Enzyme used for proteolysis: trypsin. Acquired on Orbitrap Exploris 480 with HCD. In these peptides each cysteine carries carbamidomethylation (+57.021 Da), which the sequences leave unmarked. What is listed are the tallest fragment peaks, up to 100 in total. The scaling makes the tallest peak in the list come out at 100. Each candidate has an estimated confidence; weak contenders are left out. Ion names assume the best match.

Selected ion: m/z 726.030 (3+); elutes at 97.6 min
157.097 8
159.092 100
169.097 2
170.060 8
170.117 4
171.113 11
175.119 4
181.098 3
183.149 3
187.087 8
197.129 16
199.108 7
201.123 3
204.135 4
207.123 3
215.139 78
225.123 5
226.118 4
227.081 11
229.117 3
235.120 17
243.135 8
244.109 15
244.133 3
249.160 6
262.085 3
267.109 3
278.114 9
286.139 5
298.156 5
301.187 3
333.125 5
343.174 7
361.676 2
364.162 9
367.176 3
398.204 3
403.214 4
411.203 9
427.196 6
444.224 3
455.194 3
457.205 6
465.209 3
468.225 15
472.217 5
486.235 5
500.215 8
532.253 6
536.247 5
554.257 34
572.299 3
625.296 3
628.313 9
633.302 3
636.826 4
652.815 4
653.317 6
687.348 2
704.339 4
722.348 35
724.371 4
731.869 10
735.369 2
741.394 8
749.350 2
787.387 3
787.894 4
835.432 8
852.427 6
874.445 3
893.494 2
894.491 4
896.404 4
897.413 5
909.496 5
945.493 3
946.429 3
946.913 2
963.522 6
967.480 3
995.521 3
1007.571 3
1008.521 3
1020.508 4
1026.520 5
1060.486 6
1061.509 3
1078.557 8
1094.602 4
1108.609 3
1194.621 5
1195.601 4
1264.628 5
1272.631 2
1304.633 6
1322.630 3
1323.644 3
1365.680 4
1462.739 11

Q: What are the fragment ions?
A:
- 157.097: int GV
- 159.092: immonium W
- 169.097: int PA
- 171.113: int PT-CO
- 181.098: int PT-H2O
- 199.108: int PT
- 201.123: int VE-CO
- 207.123: int PH-CO
- 215.139: a2
- 225.123: b2-H2O
- 229.117: int VE
- 235.120: int PH
- 243.135: b2
- 244.109: int WG
- 267.109: int HE
- 286.139: int GVE
- 361.676: y7++
- 364.162: int PHE
- 411.203: b3-H2O
- 457.205: y4
- 465.209: int PHET
- 468.225: b4-H2O
- 472.217: int WGVE
- 486.235: b4
- 500.215: int PTWD
- 532.253: int PAPHE
- 536.247: y5-H2O
- 554.257: y5
- 625.296: y6
- 628.313: int PTWDK
- 633.302: int PAPHET
- 704.339: y7-H2O
- 722.348: y7
- 731.869: y13++
- 741.394: int PTWDKL
- 787.387: y14-H2O++
- 787.894: y14-H2O++ M+1
- 835.432: y8
- 874.445: y16++
- 963.522: y9
- 967.480: y17++
- 1078.557: y10
- 1264.628: y11
- 1323.644: b11-H2O
- 1365.680: y12
- 1462.739: y13

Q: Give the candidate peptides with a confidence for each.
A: EIWGVEPTWDKLPAPHETA, almost certain, 99%

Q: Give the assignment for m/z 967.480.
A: The ion y17++ accounts for m/z 967.480: the last 17 residues (WGVEPTWDKLPAPHETA), charge 2+.

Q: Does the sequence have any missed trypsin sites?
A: 1 (after K11).

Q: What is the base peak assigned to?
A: That's immonium W at m/z 159.092, in other words the immonium ion of tryptophan.

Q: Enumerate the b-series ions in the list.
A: b2 and b4.